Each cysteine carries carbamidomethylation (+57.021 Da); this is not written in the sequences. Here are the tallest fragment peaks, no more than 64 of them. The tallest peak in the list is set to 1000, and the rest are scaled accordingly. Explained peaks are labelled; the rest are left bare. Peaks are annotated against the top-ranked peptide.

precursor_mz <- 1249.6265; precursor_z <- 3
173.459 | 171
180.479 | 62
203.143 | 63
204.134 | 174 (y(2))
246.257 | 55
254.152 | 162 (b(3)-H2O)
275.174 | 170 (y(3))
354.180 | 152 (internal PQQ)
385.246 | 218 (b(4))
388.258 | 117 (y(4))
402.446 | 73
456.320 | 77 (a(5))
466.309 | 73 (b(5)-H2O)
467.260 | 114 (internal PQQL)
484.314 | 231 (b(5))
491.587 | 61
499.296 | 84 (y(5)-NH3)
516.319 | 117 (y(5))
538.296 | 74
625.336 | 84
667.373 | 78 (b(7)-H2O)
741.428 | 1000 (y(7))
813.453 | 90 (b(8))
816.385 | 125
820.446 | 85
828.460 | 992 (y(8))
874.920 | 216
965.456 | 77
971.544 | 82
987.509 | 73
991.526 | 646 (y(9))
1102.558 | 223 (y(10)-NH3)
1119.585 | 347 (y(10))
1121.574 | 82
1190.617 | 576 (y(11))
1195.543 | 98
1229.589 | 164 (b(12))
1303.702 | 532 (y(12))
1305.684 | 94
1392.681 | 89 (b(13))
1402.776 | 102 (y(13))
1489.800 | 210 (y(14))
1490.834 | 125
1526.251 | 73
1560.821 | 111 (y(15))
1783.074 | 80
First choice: ASLLVSNQNGNMYTSSVYGSLASVLAQYSPQQLAGK
Match probability: 99%
Alternative assignments: none
Mods: none
Formula: C163H260N44O55S
Monoisotopic mass: 3745.8621 Da
Bond coverage: 18 of 35
Protein match: Hydroxymethylglutaryl-CoA synthase, cytoplasmic (HMGCS1, Q01581)
Species: Homo sapiens
Order not shown by the fragments: A1-L4, S6-Q8, N9-M12, T14-L21, P30-Q31, G35-K36

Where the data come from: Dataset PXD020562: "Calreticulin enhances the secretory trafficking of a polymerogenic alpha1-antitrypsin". Derived from Homo sapiens. enzyme=trypsin. Tandem mass spectra were obtained by HCD.